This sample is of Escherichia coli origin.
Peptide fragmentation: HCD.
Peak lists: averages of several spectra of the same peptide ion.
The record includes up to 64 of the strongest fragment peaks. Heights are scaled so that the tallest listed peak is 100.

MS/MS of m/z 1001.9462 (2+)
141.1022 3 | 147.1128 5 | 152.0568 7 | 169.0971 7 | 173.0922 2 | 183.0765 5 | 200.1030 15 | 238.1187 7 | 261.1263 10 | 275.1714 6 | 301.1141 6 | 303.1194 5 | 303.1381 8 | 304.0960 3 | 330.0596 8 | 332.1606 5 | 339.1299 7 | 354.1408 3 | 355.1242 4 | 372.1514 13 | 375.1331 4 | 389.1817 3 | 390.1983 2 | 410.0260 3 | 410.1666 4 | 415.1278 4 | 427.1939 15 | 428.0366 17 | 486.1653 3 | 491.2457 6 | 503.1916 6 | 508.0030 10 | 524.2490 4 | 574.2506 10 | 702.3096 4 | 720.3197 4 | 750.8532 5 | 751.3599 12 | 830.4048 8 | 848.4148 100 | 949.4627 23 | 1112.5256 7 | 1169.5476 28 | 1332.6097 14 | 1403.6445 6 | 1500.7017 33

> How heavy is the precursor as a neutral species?
(m/z − 1.00728) × 2 = 2001.878 Da.

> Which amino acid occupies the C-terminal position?
Lysine, K.

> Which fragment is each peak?
m/z 147.11: y1+
m/z 275.17: y3+
m/z 390.20: y4+
m/z 491.25: y5+
m/z 751.36: y7+
m/z 848.41: y8+
m/z 949.46: y9+
m/z 1112.53: y10+
m/z 1169.55: y11+
m/z 1332.61: y12+
m/z 1403.64: y13+
m/z 1500.70: y14+
m/z 750.85: y14++
m/z 200.10: b2+
m/z 372.15: b4+
m/z 503.19: b5+
m/z 830.40: y8-H2O+
m/z 183.08: b2-NH3+
m/z 354.14: b4-H2O+
m/z 355.12: b4-NH3+
m/z 486.17: b5-NH3+
m/z 141.10: internal-PA-CO
m/z 169.10: internal-PA
m/z 261.13: internal-PY
m/z 301.11: internal-QGN(deam)
m/z 304.10: internal-GN(deam)M
m/z 332.16: internal-PAY
m/z 389.18: internal-PAYG
m/z 574.25: internal-PPYTD

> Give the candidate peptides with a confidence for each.
1) AQGN(deam)MPAYGYTPPYTDGAK, 0.99

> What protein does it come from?
Periplasmic oligopeptide-binding protein OppA (oppA, P23843), residues 334 to 352.

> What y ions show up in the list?
y1, y3, y4, y5, y7, y8, y9, y10, y11, y12, y13 and y14.

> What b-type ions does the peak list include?
b2, b4 and b5.